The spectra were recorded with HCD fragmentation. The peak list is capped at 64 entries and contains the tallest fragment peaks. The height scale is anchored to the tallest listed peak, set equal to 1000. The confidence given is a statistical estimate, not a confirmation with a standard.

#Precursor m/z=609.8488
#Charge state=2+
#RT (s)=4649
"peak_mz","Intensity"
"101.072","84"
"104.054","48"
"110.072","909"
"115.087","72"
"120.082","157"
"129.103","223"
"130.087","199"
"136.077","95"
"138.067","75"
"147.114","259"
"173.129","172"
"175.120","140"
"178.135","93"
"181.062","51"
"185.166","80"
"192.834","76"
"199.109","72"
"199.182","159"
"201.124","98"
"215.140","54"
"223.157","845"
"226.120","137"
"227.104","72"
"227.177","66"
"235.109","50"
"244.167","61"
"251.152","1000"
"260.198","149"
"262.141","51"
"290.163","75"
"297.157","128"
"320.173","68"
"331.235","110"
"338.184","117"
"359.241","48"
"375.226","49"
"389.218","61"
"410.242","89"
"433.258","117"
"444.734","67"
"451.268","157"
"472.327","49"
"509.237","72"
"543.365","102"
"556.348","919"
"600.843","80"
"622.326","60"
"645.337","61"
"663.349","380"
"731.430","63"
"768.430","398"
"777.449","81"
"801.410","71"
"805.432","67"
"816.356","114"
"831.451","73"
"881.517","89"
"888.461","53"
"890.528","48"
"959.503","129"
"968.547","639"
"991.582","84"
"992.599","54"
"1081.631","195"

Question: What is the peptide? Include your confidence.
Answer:
* HLSLPDPQALK (prob. 99%)

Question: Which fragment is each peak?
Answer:
- 101.072: immonium Q
- 110.072: immonium H
- 129.103: y1-H2O+
- 130.087: y1-NH3+
- 147.114: y1+
- 173.129: int(LS-CO)
- 201.124: int(LS)
- 223.157: a2+
- 226.120: int(PQ)
- 251.152: b2+
- 260.198: y2+
- 297.157: int(PQA)
- 320.173: b3-H2O+
- 331.235: y3+
- 338.184: b3+
- 410.242: int(PQAL)
- 433.258: b4-H2O+
- 444.734: b8++
- 451.268: b4+
- 509.237: int(PDPQA)
- 556.348: y5+
- 600.843: p-H2O++
- 622.326: int(PDPQAL)
- 645.337: b6-H2O+
- 663.349: b6+
- 768.430: y7+
- 881.517: y8+
- 888.461: b8+
- 959.503: b9+
- 968.547: y9+
- 1081.631: y10+

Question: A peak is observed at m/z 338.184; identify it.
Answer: m/z 338.184 is b3+: the first 3 residues (HLS), charge 1+.

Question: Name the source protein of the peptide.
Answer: Progranulin (GRN, P28799), residues 351 to 361.

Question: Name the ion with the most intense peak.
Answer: Assignment for m/z 251.152: b2+, i.e. the first 2 residues (HL), charge 1+.